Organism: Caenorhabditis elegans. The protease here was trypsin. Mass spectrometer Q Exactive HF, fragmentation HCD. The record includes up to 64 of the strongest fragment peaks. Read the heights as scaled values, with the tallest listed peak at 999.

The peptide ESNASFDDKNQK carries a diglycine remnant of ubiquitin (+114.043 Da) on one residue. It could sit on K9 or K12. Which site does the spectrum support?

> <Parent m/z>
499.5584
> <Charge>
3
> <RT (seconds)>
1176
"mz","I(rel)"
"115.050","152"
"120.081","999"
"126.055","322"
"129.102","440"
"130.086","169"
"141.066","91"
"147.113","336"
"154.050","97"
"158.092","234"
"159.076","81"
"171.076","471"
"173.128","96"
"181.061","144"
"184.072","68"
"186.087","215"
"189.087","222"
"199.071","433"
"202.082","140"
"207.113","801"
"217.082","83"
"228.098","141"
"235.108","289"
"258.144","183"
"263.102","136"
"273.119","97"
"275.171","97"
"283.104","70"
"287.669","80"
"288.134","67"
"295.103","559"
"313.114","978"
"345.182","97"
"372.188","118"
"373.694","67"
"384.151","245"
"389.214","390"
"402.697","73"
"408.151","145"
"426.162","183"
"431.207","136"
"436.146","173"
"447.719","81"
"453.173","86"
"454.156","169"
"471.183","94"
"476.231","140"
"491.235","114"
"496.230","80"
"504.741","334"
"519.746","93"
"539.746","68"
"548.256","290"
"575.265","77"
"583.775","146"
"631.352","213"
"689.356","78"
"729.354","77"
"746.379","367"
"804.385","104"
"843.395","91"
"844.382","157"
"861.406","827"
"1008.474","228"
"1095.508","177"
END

On the basis of y1 at 147.113 and y2 at 275.171, the site that fits is K9, not K12. The modification sits at K9, so the peptide is ESNASFDDK(gg)NQK.

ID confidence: near certain
Labelled peaks: immonium F at 120.081 | y1-H2O at 129.102 | y1-NH3 at 130.086 | AS-H2O internal at 141.066 | y1 at 147.113 | NA-CO internal at 158.092 | AS internal at 159.076 | SN-H2O internal at 184.072 | NA internal at 186.087 | a2 at 189.087 | b2-H2O at 199.071 | SN internal at 202.082 | SF-CO internal at 207.113 | b2 at 217.082 | SF internal at 235.108 | y2-NH3 at 258.144 | FD internal at 263.102 | SNA internal at 273.119 | y2 at 275.171 | b3-H2O at 313.114 | y3-NH3 at 372.188 | y5^2 at 373.694 | b4-H2O at 384.151 | y3 at 389.214 | y6^2 at 431.207 | b5-H2O at 471.183 | y7-NH3^2 at 496.230 | y7^2 at 504.741 | y8-NH3^2 at 539.746 | y8^2 at 548.256 | y9-NH3^2 at 575.265 | y9^2 at 583.775 | y4 at 631.352 | y5-NH3 at 729.354 | y5 at 746.379 | y6-H2O at 843.395 | y6-NH3 at 844.382 | y6 at 861.406 | y7 at 1008.474 | y8 at 1095.508